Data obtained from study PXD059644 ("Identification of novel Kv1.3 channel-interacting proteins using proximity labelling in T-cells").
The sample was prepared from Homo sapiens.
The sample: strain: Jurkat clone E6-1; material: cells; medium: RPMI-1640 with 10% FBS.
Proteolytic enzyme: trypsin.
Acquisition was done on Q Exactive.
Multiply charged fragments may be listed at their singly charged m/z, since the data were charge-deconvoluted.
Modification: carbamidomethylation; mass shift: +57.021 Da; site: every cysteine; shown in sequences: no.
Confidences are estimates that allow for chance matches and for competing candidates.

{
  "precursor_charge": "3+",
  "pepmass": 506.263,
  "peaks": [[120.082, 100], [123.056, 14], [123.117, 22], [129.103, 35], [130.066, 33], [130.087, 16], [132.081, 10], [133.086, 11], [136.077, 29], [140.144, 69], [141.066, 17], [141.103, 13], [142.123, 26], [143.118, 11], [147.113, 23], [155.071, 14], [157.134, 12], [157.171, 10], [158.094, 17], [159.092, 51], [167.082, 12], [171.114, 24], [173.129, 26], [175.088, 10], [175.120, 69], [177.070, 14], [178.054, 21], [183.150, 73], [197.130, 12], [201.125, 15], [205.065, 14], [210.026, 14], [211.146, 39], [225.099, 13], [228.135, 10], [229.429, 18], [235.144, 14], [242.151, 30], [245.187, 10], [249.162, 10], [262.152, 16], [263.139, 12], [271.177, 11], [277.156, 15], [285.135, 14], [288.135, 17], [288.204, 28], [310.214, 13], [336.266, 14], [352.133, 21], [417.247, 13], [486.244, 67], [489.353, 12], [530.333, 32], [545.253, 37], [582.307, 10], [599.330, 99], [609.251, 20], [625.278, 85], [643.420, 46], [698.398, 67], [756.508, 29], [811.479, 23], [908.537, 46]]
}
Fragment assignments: imm F 120.082; b2-CH4SO 141.066; y1-NH3 158.094; imm W 159.092; y1 175.120; a2 177.070; b2 205.065; y2 262.152; b3-CH4SO 288.135; int PLV 310.214; b3 352.133; y4 486.244; b5-CH4SO 545.253; y5-NH3 582.307; y5 599.330; b5 609.251; y6 698.398; y7 811.479; y8 908.537
Proposed peptide: M[+15.9949]GFWAPLVLSHSR
Conf.: firm, 99%
PTMs: oxidation on M1
Molecular formula: C70H105N19O17S
Monoisotopic mass: 1515.7657 Da
Matched intensity: 42%
Cleavages seen: 9 of 12
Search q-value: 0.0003
Species: Homo sapiens
Observed mass: 1515.767 Da